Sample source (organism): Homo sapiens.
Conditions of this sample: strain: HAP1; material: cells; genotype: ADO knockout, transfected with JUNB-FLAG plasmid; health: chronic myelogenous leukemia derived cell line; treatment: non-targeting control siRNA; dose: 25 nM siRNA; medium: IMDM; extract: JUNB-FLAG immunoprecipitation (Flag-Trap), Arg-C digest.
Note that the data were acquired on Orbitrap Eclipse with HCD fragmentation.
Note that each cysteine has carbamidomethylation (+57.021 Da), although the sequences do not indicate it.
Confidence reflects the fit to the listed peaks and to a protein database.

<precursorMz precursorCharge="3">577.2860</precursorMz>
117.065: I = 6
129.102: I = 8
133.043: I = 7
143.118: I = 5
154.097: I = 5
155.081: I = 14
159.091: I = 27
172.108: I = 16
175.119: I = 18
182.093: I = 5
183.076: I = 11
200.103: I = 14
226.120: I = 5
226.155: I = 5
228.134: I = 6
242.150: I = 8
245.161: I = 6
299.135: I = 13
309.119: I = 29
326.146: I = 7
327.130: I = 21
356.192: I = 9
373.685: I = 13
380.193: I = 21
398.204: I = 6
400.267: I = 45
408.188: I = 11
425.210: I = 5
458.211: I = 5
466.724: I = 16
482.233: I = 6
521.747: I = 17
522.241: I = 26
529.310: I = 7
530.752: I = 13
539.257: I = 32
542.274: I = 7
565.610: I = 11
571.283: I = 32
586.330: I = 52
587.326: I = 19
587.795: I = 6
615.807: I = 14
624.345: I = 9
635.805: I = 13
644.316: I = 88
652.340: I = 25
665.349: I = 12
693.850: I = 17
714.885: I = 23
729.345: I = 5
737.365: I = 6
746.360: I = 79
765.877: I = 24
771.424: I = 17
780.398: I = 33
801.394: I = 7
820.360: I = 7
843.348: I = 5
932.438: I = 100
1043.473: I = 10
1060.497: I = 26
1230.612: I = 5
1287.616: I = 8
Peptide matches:
  QAGSVGGLQWCGEPKR (very strong)
Formula: C73H116N24O23S | Monoisotopic mass: 1728.8366 Da | Precursor error: -0.2 ppm | Matched intensity: 78% | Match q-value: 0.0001 | Protein match: Mini-chromosome maintenance complex-binding protein (MCMBP, Q9BTE3) | Precursor neutral mass: 1728.836 Da
Matched peaks:
m/z 175.119: y1
m/z 400.267: y3
m/z 529.310: y4
m/z 586.330: y5
m/z 746.360: y6
m/z 373.685: y6++
m/z 932.438: y7
m/z 466.724: y7++
m/z 1060.497: y8
m/z 530.752: y8++
m/z 1230.612: y10
m/z 615.807: y10++
m/z 1287.616: y11
m/z 644.316: y11++
m/z 693.850: y12++
m/z 737.365: y13++
m/z 765.877: y14++
m/z 801.394: y15++
m/z 200.103: b2
m/z 458.211: y7-NH3++
m/z 1043.473: y8-NH3
m/z 521.747: y8-H2O++
m/z 522.241: y8-NH3++
m/z 635.805: y11-NH3++
m/z 182.093: b2-H2O
m/z 183.076: b2-NH3
m/z 326.146: b4-H2O
m/z 327.130: b4-NH3
m/z 425.210: b5-H2O
m/z 482.233: b6-H2O
m/z 539.257: b7-H2O
m/z 652.340: b8-H2O
m/z 780.398: b9-H2O
m/z 172.108: a2
m/z 571.283: precursor-H2O+++
m/z 226.155: PK internal
m/z 228.134: GGL internal
m/z 242.150: LQ internal
m/z 356.192: GGLQ internal
m/z 133.043: imm C(cam)
m/z 159.091: imm W